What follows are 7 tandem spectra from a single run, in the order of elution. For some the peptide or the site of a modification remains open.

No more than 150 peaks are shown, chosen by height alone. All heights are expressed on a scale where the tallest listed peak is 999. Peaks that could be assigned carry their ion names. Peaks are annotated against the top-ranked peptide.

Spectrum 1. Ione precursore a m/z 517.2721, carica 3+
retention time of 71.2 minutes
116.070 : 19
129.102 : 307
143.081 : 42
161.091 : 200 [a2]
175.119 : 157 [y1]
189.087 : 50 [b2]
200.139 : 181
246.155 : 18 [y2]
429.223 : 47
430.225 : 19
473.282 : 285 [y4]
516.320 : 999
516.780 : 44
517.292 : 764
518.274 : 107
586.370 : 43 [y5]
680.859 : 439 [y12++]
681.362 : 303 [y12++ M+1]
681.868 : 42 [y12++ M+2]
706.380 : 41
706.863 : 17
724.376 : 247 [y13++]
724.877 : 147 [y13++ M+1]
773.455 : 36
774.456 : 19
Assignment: TSTERAESTLNIAR with an M+1 precursor (strong)
Calculated mass: 1547.7903 Da
Intensity explained: 42%
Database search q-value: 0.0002
Neutral mass: 1548.794 Da (M+1 peak)

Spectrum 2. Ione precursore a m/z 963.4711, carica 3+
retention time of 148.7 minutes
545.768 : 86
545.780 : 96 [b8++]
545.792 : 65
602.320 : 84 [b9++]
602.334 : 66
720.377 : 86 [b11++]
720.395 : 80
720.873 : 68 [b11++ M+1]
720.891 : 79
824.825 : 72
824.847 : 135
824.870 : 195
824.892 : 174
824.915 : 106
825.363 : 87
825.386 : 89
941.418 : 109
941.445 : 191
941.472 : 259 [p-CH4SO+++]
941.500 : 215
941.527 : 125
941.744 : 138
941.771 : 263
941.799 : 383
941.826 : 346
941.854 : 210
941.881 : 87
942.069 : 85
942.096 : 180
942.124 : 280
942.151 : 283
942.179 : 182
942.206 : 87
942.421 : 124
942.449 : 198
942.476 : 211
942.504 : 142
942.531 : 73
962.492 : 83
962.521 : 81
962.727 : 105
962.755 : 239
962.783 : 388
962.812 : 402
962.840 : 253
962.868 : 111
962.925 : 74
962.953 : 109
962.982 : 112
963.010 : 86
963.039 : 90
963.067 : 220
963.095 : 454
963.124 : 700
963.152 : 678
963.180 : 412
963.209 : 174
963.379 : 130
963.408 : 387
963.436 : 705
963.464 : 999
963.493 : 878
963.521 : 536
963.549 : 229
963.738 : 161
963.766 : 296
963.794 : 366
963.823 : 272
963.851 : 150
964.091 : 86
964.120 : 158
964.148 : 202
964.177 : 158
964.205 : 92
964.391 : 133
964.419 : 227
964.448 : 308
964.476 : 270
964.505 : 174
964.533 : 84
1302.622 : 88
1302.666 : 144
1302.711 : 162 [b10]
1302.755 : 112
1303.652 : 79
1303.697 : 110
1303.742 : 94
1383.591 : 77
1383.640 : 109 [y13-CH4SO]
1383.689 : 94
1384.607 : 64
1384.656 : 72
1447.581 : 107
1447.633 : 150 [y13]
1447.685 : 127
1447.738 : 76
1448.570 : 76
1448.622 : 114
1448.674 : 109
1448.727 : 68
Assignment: MRHYEIIFLVHPDQSEQVGGM[Oxidation]VER with an M+2 precursor (weak)
Neutral mass: 2887.391 Da (M+2 peak)

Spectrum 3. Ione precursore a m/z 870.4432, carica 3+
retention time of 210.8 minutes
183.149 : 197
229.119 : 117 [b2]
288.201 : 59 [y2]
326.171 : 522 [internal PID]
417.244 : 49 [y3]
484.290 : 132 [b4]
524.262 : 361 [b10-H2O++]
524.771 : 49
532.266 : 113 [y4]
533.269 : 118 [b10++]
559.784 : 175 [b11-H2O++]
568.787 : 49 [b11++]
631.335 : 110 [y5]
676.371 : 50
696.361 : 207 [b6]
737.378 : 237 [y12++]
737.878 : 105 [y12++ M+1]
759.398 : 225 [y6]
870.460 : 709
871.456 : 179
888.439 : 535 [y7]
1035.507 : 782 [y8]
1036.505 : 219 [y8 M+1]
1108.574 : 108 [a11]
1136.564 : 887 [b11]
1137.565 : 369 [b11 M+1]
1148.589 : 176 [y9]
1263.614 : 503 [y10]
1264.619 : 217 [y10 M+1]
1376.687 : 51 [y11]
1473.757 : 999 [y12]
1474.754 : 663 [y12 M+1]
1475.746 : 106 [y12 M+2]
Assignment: VEVRPN[Deamidated]GPQSAPIDLFEQVDELR (strong)
Calculated mass: 2608.3133 Da
Intensity explained: 87%
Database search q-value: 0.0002
Neutral mass: 2608.308 Da

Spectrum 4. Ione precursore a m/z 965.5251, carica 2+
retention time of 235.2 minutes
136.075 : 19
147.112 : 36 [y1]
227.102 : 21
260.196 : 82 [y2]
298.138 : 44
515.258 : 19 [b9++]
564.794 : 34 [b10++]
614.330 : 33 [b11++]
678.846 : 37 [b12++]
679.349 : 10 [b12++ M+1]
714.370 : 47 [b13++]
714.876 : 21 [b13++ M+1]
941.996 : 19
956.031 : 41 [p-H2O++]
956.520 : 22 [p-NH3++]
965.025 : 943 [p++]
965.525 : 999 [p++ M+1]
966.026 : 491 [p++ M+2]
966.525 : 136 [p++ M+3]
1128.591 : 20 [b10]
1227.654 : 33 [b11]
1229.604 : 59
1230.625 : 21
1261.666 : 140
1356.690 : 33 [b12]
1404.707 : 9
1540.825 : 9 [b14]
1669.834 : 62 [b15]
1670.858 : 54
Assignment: DRITAC[Carbamidomethyl]IQAVVEALELK with an M+1 precursor (weak) / ERITGC[Carbamidomethyl]IQAVVEALELK with an M+1 precursor (very weak)
The fragments do not clearly separate these candidates.
Neutral mass: 1929.036 Da (M+1 peak)

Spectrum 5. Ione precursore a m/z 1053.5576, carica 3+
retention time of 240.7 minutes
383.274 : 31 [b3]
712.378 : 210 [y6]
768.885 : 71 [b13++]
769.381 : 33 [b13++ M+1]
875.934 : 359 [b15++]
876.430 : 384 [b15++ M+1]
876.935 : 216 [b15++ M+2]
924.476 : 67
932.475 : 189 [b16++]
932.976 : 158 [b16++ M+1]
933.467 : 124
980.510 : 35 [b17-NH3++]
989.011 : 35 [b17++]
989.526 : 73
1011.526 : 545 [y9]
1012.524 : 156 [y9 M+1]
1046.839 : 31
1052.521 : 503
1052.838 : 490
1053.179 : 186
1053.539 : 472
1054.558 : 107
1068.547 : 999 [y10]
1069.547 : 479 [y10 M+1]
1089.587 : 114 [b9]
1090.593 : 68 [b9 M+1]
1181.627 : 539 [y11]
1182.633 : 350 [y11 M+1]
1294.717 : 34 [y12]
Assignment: RLIKNDFMAAFNDVDLILGPTTPNPAWK with an M+1 precursor (strong)
Calculated mass: 3156.6430 Da
Intensity explained: 71%
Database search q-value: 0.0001
Neutral mass: 3157.651 Da (M+1 peak)

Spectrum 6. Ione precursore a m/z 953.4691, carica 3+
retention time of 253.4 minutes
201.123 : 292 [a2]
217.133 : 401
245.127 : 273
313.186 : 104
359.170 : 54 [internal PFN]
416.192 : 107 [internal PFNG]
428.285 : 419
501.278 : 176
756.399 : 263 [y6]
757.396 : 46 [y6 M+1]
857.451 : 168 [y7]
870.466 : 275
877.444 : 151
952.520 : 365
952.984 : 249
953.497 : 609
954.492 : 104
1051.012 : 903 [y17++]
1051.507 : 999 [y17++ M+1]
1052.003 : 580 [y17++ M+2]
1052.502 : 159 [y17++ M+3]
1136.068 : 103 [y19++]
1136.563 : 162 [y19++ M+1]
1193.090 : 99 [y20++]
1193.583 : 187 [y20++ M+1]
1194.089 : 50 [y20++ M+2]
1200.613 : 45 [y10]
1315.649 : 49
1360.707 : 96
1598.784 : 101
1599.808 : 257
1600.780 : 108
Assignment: DIPFNGLPWFFDHAETITPQNIER with an M+1 precursor (weak) / DIPFN[Deamidated]GLPWFFDHAETITPQNIER (very weak)
The 1 Da shift has two readings: isotope or deamidation.
Neutral mass: 2857.385 Da (M+1 peak)

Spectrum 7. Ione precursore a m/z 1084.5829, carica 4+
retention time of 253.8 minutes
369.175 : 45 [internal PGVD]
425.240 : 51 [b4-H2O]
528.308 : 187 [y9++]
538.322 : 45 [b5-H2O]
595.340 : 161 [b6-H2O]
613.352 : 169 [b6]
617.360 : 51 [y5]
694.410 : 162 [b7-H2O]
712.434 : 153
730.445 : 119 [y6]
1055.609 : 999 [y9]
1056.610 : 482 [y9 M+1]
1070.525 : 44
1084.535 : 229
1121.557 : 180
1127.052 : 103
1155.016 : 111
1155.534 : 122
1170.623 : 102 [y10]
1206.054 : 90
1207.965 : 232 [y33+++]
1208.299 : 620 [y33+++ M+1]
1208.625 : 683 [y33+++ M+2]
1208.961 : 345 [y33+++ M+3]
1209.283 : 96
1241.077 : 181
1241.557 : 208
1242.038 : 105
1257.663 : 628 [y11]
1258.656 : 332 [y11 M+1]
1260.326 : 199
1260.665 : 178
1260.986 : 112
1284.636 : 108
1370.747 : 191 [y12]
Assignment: EIVTLGVPGVDPNKAVGTYVEPKDWNALISDPEVLLIDTR with an M+2 precursor (weak)
Neutral mass: 4334.302 Da (M+2 peak)

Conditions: The sample is from Pseudomonas putida KT2440. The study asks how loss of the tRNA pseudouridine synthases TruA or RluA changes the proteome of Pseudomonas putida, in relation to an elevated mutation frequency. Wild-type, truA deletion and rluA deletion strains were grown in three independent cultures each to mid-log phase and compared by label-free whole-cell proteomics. Experimental condition: strain: PaW85 (KT2440 isogenic); material: whole cells; genotype: rluA deletion; medium: M9 glucose + casamino acids; time: mid-log phase. Cleavage enzyme: trypsin. The mass spectrometer was LTQ Orbitrap XL.